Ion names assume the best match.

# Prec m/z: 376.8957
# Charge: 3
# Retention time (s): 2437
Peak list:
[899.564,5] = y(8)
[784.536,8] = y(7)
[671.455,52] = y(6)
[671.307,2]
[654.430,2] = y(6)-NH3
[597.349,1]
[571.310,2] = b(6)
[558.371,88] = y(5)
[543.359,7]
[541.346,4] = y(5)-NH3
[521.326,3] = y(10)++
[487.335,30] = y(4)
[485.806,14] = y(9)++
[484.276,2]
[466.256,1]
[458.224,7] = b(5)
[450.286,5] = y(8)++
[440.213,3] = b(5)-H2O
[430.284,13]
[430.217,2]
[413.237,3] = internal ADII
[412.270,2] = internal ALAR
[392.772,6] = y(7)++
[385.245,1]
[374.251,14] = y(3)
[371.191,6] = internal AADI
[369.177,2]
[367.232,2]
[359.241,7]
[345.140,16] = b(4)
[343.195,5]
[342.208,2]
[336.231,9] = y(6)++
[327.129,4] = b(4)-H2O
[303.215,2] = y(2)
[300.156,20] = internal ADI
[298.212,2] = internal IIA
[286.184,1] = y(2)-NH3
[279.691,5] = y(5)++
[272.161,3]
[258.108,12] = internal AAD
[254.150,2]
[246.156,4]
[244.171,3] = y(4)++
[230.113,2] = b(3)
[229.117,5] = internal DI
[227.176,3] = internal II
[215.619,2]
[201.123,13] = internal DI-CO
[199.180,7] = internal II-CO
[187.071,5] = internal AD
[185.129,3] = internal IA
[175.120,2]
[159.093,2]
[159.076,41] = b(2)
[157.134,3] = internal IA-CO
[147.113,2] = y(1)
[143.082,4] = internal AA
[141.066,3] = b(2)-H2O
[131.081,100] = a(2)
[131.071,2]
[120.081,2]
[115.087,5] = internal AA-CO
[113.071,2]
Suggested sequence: SAADIIALARK
Est. probability: 0.99
Modified residues: none
Elemental formula: C49H89N15O15
Mass error: -0.9 ppm
Intensity explained: 89%
Bonds covered: 10 of 10
Precursor neutral mass: 1127.665 Da
Order not fixed by the main ion series: none

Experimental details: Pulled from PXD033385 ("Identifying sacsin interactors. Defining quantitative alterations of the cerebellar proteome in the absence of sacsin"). The study's record names Homo sapiens and Mus musculus. Sample conditions: strain: C57BL/6; material: cerebellum; genotype: wild type; extract: whole tissue lysate (8 M urea); method: Orbitrap Exploris 480. The enzyme used for digestion was trypsin. Fragmentation technique: HCD.